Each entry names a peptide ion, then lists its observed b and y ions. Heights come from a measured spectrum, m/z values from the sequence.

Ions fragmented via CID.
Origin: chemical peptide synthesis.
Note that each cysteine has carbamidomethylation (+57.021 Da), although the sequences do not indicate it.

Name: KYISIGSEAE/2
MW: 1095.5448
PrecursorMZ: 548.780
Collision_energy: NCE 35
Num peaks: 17
219.098 12 y2
292.166 4 b2
348.140 10 y3
375.213 2 b7^2
405.250 54 b3
435.172 11 y4
439.735 6 b8^2
475.253 14 b9^2
492.194 76 y5
605.278 100 y6
662.387 9 b6
692.310 63 y7
749.419 17 b7
805.394 8 y8
878.462 35 b8
949.499 57 b9
968.457 1 y9

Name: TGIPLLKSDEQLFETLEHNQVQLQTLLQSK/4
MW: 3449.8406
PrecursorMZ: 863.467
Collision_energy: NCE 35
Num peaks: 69
272.160 3 b3
345.213 3 y6^2
362.203 7 y3
409.243 2 y7^2
465.785 3 y8^2
475.287 22 y4
482.297 2 b5
512.955 2 y13^3
527.793 1 b10^2
529.814 5 y9^2
579.348 4 y10^2
588.372 18 y5
591.822 3 b11^2
595.381 3 b6
648.364 7 b12^2
670.360 2 y17^3
684.693 1 b18^3
689.419 34 y6
700.399 3 y12^2
719.383 2 y18^3
721.898 7 b13^2
723.476 10 b7
757.078 1 y19^3
765.394 64 b20^3
768.928 3 y13^2
786.419 6 b14^2
798.416 41 b21^3
799.764 17 y20^3
810.508 2 b8
817.478 32 y7
833.450 10 y14^2
836.943 10 b15^2
841.103 18 b22^3
842.778 3 y21^3
878.797 38 b23^3
889.992 4 y15^2
893.485 6 b16^2
921.484 5 b24^3
925.535 2 b9
930.562 26 y8
940.515 11 y16^2
952.829 3 y24^3
955.166 68 b25^3
958.007 7 b17^2
990.524 3 y25^3
992.861 10 b26^3
1005.037 5 y17^2
1026.536 9 b18^2
1028.219 3 y26^3
1054.578 41 b10
1058.620 28 y9
1060.570 100 y27^3
1073.242 13 b28^3
1078.571 11 y18^2
1083.557 9 b19^2
1102.252 30 b29^3
1117.272 4 y29^3
1135.113 2 y19^2
1147.587 77 b20^2
1157.689 3 y10
1182.636 5 b11
1197.121 52 b21^2
1199.142 8 y20^2
1261.150 40 b22^2
1263.664 1 y21^2
1295.721 3 b12
1317.692 15 b23^2
1381.722 3 b24^2
1545.329 1 b27^2

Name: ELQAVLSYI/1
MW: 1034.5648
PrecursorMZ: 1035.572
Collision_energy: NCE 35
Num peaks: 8
442.230 3 b4
495.281 3 y4
541.298 19 b5
594.350 1 y5
654.382 32 b6
741.414 35 b7
793.445 4 y7
904.477 100 b8

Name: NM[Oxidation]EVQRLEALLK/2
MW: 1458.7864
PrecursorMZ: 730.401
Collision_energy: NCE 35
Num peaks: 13
260.197 22 y2
373.281 11 y3
444.318 44 y4
508.745 11 b8^2
535.340 33 y9^2
544.264 100 b9^2
600.806 44 b10^2
657.348 22 b11^2
686.445 11 y6
1016.483 44 b8
1087.520 33 b9
1200.604 67 b10
1313.688 44 b11